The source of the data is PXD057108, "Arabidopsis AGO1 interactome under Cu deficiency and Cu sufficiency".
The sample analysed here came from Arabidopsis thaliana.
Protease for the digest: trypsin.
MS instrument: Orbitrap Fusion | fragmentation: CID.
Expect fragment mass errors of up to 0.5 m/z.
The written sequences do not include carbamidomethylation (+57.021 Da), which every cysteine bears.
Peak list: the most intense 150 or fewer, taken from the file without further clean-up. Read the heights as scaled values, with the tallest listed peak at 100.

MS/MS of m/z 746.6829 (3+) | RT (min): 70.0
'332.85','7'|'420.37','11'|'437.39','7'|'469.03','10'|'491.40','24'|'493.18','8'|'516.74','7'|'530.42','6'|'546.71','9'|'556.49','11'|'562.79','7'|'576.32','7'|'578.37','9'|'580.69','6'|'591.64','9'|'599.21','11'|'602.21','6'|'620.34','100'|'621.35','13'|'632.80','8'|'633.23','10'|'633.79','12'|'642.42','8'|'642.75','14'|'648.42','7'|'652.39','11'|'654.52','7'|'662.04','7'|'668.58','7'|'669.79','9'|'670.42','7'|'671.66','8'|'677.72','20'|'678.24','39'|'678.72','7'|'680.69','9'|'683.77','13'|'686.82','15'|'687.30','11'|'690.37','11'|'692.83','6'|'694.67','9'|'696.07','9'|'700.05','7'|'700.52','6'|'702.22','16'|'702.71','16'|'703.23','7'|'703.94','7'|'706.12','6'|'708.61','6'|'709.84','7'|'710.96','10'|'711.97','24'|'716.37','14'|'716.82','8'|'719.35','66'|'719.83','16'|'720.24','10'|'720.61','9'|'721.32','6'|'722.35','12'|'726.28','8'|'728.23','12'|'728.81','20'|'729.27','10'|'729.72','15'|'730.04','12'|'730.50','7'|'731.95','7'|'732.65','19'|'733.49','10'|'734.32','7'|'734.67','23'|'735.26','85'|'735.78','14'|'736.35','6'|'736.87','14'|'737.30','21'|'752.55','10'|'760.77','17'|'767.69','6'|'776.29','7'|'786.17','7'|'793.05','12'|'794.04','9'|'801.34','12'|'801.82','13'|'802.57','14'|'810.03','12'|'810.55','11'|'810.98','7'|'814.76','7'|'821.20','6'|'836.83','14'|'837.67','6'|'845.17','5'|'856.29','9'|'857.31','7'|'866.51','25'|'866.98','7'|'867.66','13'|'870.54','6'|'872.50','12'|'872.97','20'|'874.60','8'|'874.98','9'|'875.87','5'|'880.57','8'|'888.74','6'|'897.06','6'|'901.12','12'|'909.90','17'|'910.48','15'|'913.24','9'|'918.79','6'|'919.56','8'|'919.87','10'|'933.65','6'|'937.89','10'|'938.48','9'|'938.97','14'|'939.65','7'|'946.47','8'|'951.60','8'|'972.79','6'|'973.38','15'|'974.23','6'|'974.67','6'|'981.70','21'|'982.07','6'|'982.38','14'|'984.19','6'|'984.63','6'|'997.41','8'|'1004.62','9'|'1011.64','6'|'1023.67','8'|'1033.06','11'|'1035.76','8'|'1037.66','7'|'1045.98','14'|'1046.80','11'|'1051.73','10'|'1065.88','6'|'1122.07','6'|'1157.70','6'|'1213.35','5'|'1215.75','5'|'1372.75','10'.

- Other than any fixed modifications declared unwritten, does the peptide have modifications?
  Negative.

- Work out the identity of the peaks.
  [(620.34, "y5"), (719.35, "y6"), (678.24, "b12-H2O 2+ or b12-NH3 2+"), (866.51, "y7"), (491.40, "y4"), (760.77, "b13 2+"), (909.90, "b16 2+"), (686.82, "b12 2+"), (621.35, "y5 iso1"), (810.03, "b14 2+"), (420.37, "y3"), (1372.75, "b12"), (919.56, "y8-H2O"), (874.60, "b15 2+"), (880.57, "y15 2+")]

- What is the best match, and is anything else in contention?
  EYADGTQKFFNAFVEAMNR (prob. 99%)

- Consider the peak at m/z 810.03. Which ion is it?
  Identity of m/z 810.03: b14 2+ - the first 14 residues (EYADGTQKFFNAFV), charge 2+.

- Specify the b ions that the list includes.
  b12, b13, b14, b15 and b16.

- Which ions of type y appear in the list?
  y3, y4, y5, y6, y7 and y15.